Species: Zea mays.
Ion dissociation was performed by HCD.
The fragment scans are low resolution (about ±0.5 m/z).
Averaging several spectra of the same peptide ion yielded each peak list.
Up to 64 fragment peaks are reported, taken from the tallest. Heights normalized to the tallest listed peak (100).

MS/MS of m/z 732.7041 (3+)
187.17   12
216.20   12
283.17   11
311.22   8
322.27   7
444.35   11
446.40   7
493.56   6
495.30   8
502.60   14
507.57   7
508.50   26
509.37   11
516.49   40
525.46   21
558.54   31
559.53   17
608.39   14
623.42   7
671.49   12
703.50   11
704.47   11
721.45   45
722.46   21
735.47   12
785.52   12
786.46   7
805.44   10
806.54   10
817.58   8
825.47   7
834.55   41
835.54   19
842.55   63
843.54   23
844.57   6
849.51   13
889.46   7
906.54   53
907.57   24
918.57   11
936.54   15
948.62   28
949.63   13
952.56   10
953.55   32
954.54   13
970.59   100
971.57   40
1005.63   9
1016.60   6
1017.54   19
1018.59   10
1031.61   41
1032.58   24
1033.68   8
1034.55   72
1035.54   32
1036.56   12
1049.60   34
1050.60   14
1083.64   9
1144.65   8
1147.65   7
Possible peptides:
#1 LLGHNGEINTIQGNLNWM(+15.99)R | 95%
Matched intensity: 50%
Bonds covered: 9 of 18
Species: Zea mays
Fragment matches:
m/z 322.27: y2
m/z 516.49: b10-H2O^2
m/z 525.46: b10^2
m/z 703.50: b7-H2O
m/z 721.45: b7
m/z 722.46: b7 isotope
m/z 735.47: y5
m/z 817.58: b8-NH3
m/z 834.55: b8
m/z 835.54: b8 isotope
m/z 849.51: y6
m/z 889.46: y7-NH3
m/z 906.54: y7
m/z 907.57: y7 isotope
m/z 948.62: b9
m/z 949.63: b9 isotope
m/z 1016.60: y8-H2O
m/z 1017.54: y8-NH3
m/z 1018.59: y8-NH3 isotope
m/z 1031.61: b10-H2O
m/z 1032.58: b10-H2O isotope
m/z 1034.55: y8
m/z 1035.54: y8 isotope
m/z 1049.60: b10
m/z 1050.60: b10 isotope
m/z 1144.65: b11-H2O
m/z 1147.65: y9